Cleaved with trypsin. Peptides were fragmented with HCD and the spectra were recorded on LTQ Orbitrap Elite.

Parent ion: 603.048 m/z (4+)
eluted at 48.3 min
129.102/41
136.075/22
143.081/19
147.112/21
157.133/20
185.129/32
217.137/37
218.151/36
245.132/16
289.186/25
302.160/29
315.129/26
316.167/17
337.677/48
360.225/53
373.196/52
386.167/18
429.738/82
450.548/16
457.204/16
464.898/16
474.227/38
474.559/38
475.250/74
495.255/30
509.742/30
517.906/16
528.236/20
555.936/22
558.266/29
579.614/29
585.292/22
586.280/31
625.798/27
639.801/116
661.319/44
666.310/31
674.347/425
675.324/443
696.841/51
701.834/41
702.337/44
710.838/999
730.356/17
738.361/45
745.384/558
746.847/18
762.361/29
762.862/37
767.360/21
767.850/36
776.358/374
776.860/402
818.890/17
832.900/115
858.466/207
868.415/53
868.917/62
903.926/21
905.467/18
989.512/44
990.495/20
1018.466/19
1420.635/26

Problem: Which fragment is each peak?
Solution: {"147.112": "y1", "218.151": "y2", "289.186": "y3", "360.225": "y4", "475.250": "y5", "302.160": "y6^2+", "674.347": "y7", "337.677": "y7^2+", "745.384": "y8", "373.196": "y8^2+", "858.466": "y9", "429.738": "y9^2+", "989.512": "y10", "495.255": "y10^2+", "1018.466": "b9", "509.742": "b9^2+", "558.266": "b10^2+", "639.801": "b11^2+", "675.324": "b12^2+", "450.548": "b12^3+", "710.838": "b13^2+", "474.227": "b13^3+", "776.358": "b14^2+", "517.906": "b14^3+", "832.900": "b15^2+", "868.415": "b16^2+", "903.926": "b17^2+", "129.102": "y1-H2O", "585.292": "y6-H2O", "586.280": "y6-NH3", "666.310": "b12-H2O^2+", "701.834": "b13-H2O^2+", "767.360": "b14-H2O^2+", "767.850": "b14-NH3^2+", "143.081": "internal AA", "157.133": "internal LA-CO", "185.129": "internal LA", "217.137": "internal ML-CO", "245.132": "internal ML", "315.129": "internal AQD", "316.167": "internal AML", "386.167": "internal AAQD", "136.075": "immonium Y", "474.559": "b13^3+ iso1", "702.337": "b13-H2O^2+ iso1", "776.860": "b14^2+ iso1", "868.917": "b16^2+ iso1"}

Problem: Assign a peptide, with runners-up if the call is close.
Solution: VKTDRDESSPYAAMLAAQDAAAK
Conf.: 0.99

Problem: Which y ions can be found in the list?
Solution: y1, y2, y3, y4, y5, y6, y7, y8, y9 and y10.